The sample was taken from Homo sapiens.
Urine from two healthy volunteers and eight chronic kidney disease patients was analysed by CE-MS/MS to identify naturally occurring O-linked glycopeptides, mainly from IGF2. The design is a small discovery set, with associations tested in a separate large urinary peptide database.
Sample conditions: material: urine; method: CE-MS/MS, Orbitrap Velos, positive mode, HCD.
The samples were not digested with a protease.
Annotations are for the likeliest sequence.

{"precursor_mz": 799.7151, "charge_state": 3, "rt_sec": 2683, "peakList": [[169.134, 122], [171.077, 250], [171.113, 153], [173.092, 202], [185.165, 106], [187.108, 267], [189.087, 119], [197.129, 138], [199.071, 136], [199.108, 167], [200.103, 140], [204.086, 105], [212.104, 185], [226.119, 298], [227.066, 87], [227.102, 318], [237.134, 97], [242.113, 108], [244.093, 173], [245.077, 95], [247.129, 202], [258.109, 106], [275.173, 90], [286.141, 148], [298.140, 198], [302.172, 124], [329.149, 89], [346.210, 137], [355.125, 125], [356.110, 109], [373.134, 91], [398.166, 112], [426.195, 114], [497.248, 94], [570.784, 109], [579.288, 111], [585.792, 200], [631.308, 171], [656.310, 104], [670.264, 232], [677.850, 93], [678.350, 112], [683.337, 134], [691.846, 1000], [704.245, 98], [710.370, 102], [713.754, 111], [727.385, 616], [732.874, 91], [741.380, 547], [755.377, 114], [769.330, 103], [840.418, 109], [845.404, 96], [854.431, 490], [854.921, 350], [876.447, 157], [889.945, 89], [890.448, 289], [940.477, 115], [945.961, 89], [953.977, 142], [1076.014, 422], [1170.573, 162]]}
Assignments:
ion	m/z
y2	247.13
PEA internal	298.14
EAQ internal	329.15
QED-H2O internal	355.13
QED internal	373.13
b8^2	497.25
b9^2	570.78
b11-NH3^2	683.34
b11^2	691.85
b6	727.39
b12-NH3^2	732.87
b12^2	741.38
b14^2	854.43
b15^2	889.95
b16^2	953.98
b18^2	1076.01
Leading candidate: LRREGDHEFLEVPEAQEDVE [0.90]
Mods: none | Explained intensity: 38% | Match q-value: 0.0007 | Measured neutral mass: 2396.123 Da